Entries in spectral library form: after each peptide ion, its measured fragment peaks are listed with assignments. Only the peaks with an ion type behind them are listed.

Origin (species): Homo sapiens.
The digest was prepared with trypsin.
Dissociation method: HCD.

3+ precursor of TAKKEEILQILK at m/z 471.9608
    129.102 [999] y1-H2O
    130.087 [505] y1-NH3
    145.097 [649] a2
    147.113 [659] y1
    155.082 [98] b2-H2O
    173.092 [254] b2
    242.187 [108] y2-H2O
    260.197 [496] y2
    301.189 [72] b3
    355.235 [302] int. ILQ
    372.177 [54] int. EEI
    373.281 [180] y3
    391.726 [51] b7-H2O^2+
    400.731 [67] b7^2+
    457.274 [69] b8^2+
    468.319 [50] int. ILQI
    483.329 [143] y4-H2O
    484.311 [208] y4-NH3
    500.271 [48] int. KEEI
    501.341 [259] y4
    515.284 [82] int. KKEE
    540.313 [113] b5-H2O
    557.350 [72] y9^2+
    558.327 [64] b5
    614.425 [395] y5
    621.395 [105] y10^2+
    656.915 [45] y11^2+
    669.357 [93] b6-H2O
    687.368 [168] b6
    727.512 [95] y6
    782.447 [92] b7-H2O
    800.451 [156] b7
    856.552 [55] y7
    913.540 [63] b8
    985.595 [156] y8
    1041.601 [89] b9
    1113.699 [48] y9
Probability: 0.99

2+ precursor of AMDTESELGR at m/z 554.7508
    102.055 [115] Imm-E
    104.053 [196] Imm-M
    112.087 [28] Imm-R-NH3
    158.092 [32] y1-NH3
    175.090 [990] a2
    175.119 [233] y1
    189.086 [105] int. DT-CO
    199.071 [74] int. DT-H2O
    203.085 [329] b2
    203.102 [44] int. TE-CO
    213.086 [20] int. TE-H2O
    217.082 [129] int. DT
    231.097 [22] int. TE
    232.140 [137] y2
    247.073 [117] int. MD
    318.111 [97] b3
    328.196 [30] y3-NH3
    345.224 [176] y3
    444.704 [33] y8-H2O^2+
    474.263 [78] y4
    561.298 [559] y5
    672.333 [84] y6-H2O
    690.344 [397] y6
    773.375 [28] y7-H2O
    791.387 [527] y7
    888.398 [161] y8-H2O
    906.414 [999] y8
Probability: 0.99

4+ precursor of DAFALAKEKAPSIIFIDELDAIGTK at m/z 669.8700
    120.082 [999] Imm-F
    129.103 [91] y1-H2O
    130.087 [40] y1-NH3
    147.114 [86] y1
    157.135 [31] int. AL-CO
    159.078 [116] a2
    185.094 [47] int. PS
    185.130 [33] int. AL
    187.073 [141] b2
    200.141 [57] int. AK
    201.125 [70] y4-NH3^2+
    217.084 [67] int. DE-CO
    219.115 [71] int. AF
    229.120 [148] int. ID
    233.167 [193] int. IF-CO
    245.079 [195] int. DE
    248.163 [92] y2
    261.162 [112] int. IF
    280.168 [76] int. PSI-H2O
    287.174 [48] y3-H2O
    298.178 [116] int. PSI
    300.158 [80] int. LDA
    305.184 [497] y3
    334.142 [491] b3
    340.153 [53] int. IDE-H2O
    358.163 [74] int. IDE
    376.190 [98] int. FID
    377.188 [44] a4
    405.180 [559] b4
    411.263 [81] int. PSII
    418.269 [248] y4
    489.308 [344] y5
    490.266 [48] a5
    500.254 [43] b5-H2O
    518.266 [263] b5
    558.333 [32] int. PSIIF
    561.309 [41] a6
    586.326 [55] y6-H2O
    589.302 [170] b6
    604.335 [865] y6
    615.334 [35] b12^2+
    662.873 [48] b13-H2O^2+
    671.878 [225] b13^2+
    717.420 [532] y7
    728.420 [293] b14^2+
    801.955 [169] b15^2+
    828.447 [99] y8-H2O
    846.461 [368] y8
    858.491 [44] b16^2+
    916.011 [171] b17^2+
    916.513 [214] b17^2+ iso1
    943.480 [104] y9-H2O
    961.491 [966] y9
    974.541 [51] b9
    980.529 [75] b18^2+
    1045.575 [109] b10
    1056.569 [37] y10-H2O
    1074.576 [205] y10
    1221.648 [107] y11
Probability: 0.99